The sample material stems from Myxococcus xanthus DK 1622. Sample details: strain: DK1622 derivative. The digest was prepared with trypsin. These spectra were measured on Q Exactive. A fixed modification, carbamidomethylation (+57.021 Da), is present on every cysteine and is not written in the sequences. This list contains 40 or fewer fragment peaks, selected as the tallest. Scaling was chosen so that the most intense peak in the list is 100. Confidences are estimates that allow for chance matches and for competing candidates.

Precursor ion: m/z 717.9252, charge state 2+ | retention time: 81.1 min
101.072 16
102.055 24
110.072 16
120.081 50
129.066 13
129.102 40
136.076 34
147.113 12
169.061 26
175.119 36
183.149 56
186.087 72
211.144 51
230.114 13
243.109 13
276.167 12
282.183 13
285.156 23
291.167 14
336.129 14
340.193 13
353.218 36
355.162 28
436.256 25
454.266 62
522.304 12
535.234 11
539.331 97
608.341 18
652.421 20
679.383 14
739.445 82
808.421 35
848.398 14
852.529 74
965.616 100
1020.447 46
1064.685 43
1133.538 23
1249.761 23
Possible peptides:
1) GQGQVLLSLPGPLR - 0.99
Chemical formula: C64H111N19O18 | Mass error: +0.3 ppm | Intensity explained: 57% | Bond coverage: 9 of 13 | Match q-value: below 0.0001 | Taxon: Myxococcus xanthus | Observed mass: 1433.836 Da | Order not fixed by the main ion series: G1-Q2, P10-L13
Identified fragments: 101.072 [imm. Q]; 169.061 [b2-NH3]; 175.119 [y1]; 183.149 [int LP-CO]; 186.087 [b2]; 211.144 [int LP]; 243.109 [b3]; 285.156 [int GQV]; 522.304 [y5-NH3]; 539.331 [y5]; 652.421 [y6]; 679.383 [b7-NH3]; 739.445 [y7]; 852.529 [y8]; 965.616 [y9]; 1064.685 [y10]; 1249.761 [y12]